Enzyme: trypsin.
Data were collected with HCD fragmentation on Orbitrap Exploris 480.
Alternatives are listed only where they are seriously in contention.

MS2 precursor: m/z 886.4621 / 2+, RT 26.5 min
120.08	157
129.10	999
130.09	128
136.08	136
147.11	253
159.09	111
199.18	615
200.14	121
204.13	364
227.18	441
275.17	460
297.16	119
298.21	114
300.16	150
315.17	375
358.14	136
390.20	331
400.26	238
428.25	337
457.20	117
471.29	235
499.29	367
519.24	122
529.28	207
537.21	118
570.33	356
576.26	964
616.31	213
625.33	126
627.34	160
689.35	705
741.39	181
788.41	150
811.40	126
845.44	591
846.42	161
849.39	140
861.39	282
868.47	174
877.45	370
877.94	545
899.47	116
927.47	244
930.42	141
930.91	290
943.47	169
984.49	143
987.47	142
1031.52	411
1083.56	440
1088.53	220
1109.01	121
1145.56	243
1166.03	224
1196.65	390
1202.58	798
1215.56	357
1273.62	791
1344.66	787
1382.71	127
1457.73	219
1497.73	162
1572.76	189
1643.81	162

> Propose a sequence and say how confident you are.
  KADIAAGNWGVIGEDAGK [probable]

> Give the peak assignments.
129.10 y1-18, 130.09 y1-17, 147.11 y1, 159.09 immonium W, 200.14 b2, 204.13 y2, 275.17 y3, 297.16 b3-18, 300.16 int(ADI), 315.17 b3, 390.20 y4, 400.26 a4, 428.25 b4, 471.29 a5, 499.29 b5, 519.24 y5, 570.33 b6, 576.26 y6, 627.34 b7, 689.35 y7, 741.39 b8, 788.41 y8, 845.44 y9, 877.45 prec-18^2, 877.94 prec-17^2, 927.47 b9, 984.49 b10, 1031.52 y10, 1083.56 b11, 1145.56 y11, 1196.65 b12, 1202.58 y12, 1273.62 y13, 1344.66 y14, 1382.71 b14, 1457.73 y15, 1497.73 b15, 1572.76 y16, 1643.81 y17

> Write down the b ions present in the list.
b2, b3, b4, b5, b6, b7, b8, b9, b10, b11, b12, b14 and b15.

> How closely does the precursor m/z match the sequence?
Referenced to the computed m/z of 886.4523, the error is +11.0 ppm.

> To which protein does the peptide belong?
F420-dependent formate dehydrogenase 1 subunit beta (fdhB1, Q6LXQ2, Methanococcus maripaludis), residues 196 to 213.

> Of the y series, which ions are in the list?
y1, y2, y3, y4, y5, y6, y7, y8, y9, y10, y11, y12, y13, y14, y15, y16 and y17.